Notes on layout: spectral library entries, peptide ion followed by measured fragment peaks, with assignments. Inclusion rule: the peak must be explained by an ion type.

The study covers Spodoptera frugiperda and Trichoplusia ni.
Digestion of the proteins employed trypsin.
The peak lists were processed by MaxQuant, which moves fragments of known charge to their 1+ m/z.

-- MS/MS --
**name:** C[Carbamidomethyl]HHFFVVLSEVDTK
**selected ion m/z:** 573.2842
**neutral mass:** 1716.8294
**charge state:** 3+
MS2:
110.072|39.4 <imm(H)>
120.081|100.0 <imm(F)>
129.102|38.9 <y1-H2O>
130.086|20.8 <y1-NH3>
147.113|30.8 <y1>
173.092|8.0 <y3-H2O^2+>
173.129|8.0 <int LS-CO>
183.113|10.3 <int LS-H2O>
185.165|10.8 <int VL-CO>
189.087|7.8 <int SE-CO>
201.123|34.5 <int LS>
213.160|5.7 <int VL>
217.082|20.2 <int SE>
229.118|12.0 <int EV>
230.151|7.1 <y2-H2O>
248.161|40.7 <y2>
285.137|7.4 <int HF>
298.098|15.0 <b2>
312.155|8.6 <int LSE-H2O>
316.149|6.6 <int SEV>
330.167|6.5 <int LSE>
363.188|19.7 <y3>
417.144|6.5 <b3-H2O>
435.155|26.6 <b3>
462.257|14.2 <y4>
554.228|8.2 <a4>
582.224|25.5 <b4>
591.299|8.5 <y5>
678.329|37.1 <y6>
701.297|43.1 <a5>
729.290|56.6 <b5>
791.413|24.0 <y7>
800.368|27.7 <a6>
828.359|46.8 <b6>
890.486|9.0 <y8>
927.430|11.0 <b7>
ID confidence: confident

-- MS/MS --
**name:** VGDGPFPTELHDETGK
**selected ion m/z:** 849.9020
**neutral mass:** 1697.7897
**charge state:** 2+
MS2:
110.071|3.9 <imm(H)>
120.081|8.2 <imm(F)>
127.087|10.9 <int GP-CO>
129.102|10.9 <a2>
130.086|3.5 <y1-NH3>
147.113|7.1 <y1>
155.081|22.0 <int GP>
157.097|5.6 <b2>
204.134|13.6 <y2>
217.133|21.5 <int PF-CO>
245.128|8.6 <int PF>
270.108|9.0 <int DGP>
302.149|10.7 <int GPF>
305.181|14.2 <y3>
327.129|4.0 <int GDGP>
328.150|4.2 <int PTE>
329.145|6.3 <b4>
380.192|4.1 <int ELH>
416.214|4.8 <y4-H2O>
434.224|8.2 <y4>
441.234|4.3 <int PTEL>
545.271|8.0 <a6>
549.250|12.5 <y5>
555.257|5.6 <b6-H2O>
573.266|4.5 <b6>
578.295|7.1 <int PTELH>
668.298|4.3 <y6-H2O>
686.309|22.2 <y6>
693.319|11.5 <int PTELHD>
799.390|14.2 <y7>
928.435|7.8 <y8>
1029.481|11.1 <y9>
1108.524|12.8 <y10-H2O>
1126.535|100.0 <y10>
1273.604|11.7 <y11>
1370.657|4.7 <y12>
1427.676|7.9 <y13>
ID confidence: confident

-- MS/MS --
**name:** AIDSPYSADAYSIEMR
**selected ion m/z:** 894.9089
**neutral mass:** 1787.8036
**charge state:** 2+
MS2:
136.076|23.7 <imm(Y)>
157.098|8.2 <int SP-CO>
157.134|85.5 <a2>
158.092|4.9 <y1-NH3>
167.081|7.3 <int SP-H2O>
175.119|24.2 <y1>
185.092|11.1 <int SP>
185.128|42.8 <b2>
201.123|5.0 <int SI>
203.066|22.0 <int DS>
215.139|18.5 <int IE-CO>
229.118|10.5 <int ID>
233.128|40.7 <int PY-CO>
243.132|5.6 <int IE>
261.123|19.9 <int PY>
300.155|29.8 <b3>
306.159|35.2 <y2>
316.151|5.1 <int IDS>
330.143|11.5 <int SPY-H2O>
348.155|18.0 <int SPY>
387.189|10.0 <b4>
419.194|4.6 <int PYSA>
435.202|14.5 <y3>
534.218|11.4 <int PYSAD>
548.282|4.7 <y4>
635.318|25.0 <y5>
798.381|24.6 <y6>
869.419|70.3 <y7>
984.445|48.3 <y8>
1055.483|46.2 <y9>
1124.510|4.9 <y10-H2O>
1142.515|90.0 <y10>
1305.579|39.2 <y11>
1402.631|100.0 <y12>
1489.661|16.4 <y13>
1604.680|18.6 <y14>
ID confidence: confident

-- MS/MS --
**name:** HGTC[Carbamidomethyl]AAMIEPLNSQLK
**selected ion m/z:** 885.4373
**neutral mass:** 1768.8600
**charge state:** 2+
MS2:
110.072|94.5 <imm(H)>
129.102|26.7 <y1-H2O>
130.086|14.8 <y1-NH3>
133.043|8.4 <imm(C(cam))>
147.113|25.6 <y1>
167.093|12.2 <a2>
183.149|9.1 <int PL-CO>
195.088|100.0 <b2>
202.082|7.6 <int NS>
211.144|8.0 <int PL>
216.098|12.2 <int SQ>
242.187|4.9 <y2-H2O>
260.197|25.4 <y2>
296.135|18.6 <b3>
303.112|6.5 <int C[Carbamidomethyl]AA>
325.187|23.2 <int PLN>
330.140|7.9 <int NSQ>
370.245|6.3 <y3-H2O>
371.228|9.6 <y3-NH3>
388.255|6.3 <y3>
412.219|12.4 <int PLNS>
456.166|9.0 <b4>
475.288|23.3 <y4>
499.208|11.6 <a5>
527.203|18.7 <b5>
540.275|16.8 <int PLNSQ>
570.244|8.1 <a6>
572.306|5.4 <y5-NH3>
580.231|4.8 <b6-H2O>
589.330|21.2 <y5>
598.240|31.7 <b6>
653.358|7.1 <int PLNSQL>
701.283|8.0 <a7>
729.279|41.3 <b7>
782.439|12.3 <y7-NH3>
799.467|78.7 <y7>
814.369|10.1 <a8>
824.352|8.5 <b8-H2O>
842.364|43.9 <b8>
910.500|12.7 <y8-H2O>
928.511|18.7 <y8>
943.416|4.3 <a9>
953.396|15.8 <b9-H2O>
971.407|88.9 <b9>
1041.595|15.7 <y9>
1172.636|14.9 <y10>
1181.545|12.9 <b11>
1243.671|14.6 <y11>
1295.586|4.8 <b12>
1314.712|7.4 <y12>
1474.737|6.8 <y13>
1575.790|7.2 <y14>
1632.813|8.4 <y15>
1769.867|25.8 <prec>
ID confidence: confident

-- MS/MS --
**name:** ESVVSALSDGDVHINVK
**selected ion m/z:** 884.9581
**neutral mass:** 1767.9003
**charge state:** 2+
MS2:
110.072|48.5 <imm(H)>
129.102|35.9 <y1-H2O>
130.086|15.9 <y1-NH3>
147.113|34.5 <y1>
187.108|18.1 <int SV>
199.071|44.2 <b2-H2O>
201.123|11.5 <int LS>
217.082|29.8 <b2>
223.155|65.8 <int HI-CO>
246.181|15.0 <y2>
251.150|46.2 <int HI>
298.140|100.0 <b3-H2O>
316.150|54.3 <b3>
350.218|9.8 <int VHI>
360.224|28.4 <y3>
397.210|11.8 <b4-H2O>
464.262|12.0 <int VHIN>
473.309|21.5 <y4>
555.277|13.1 <b6-H2O>
610.369|37.2 <y5>
709.438|24.3 <y6>
881.487|24.7 <y8>
996.506|25.1 <y9>
1083.542|59.9 <y10>
1196.628|36.4 <y11>
1267.660|11.0 <y12>
1336.681|11.3 <y13-H2O>
1354.693|46.9 <y13>
1453.763|10.9 <y14>
ID confidence: confident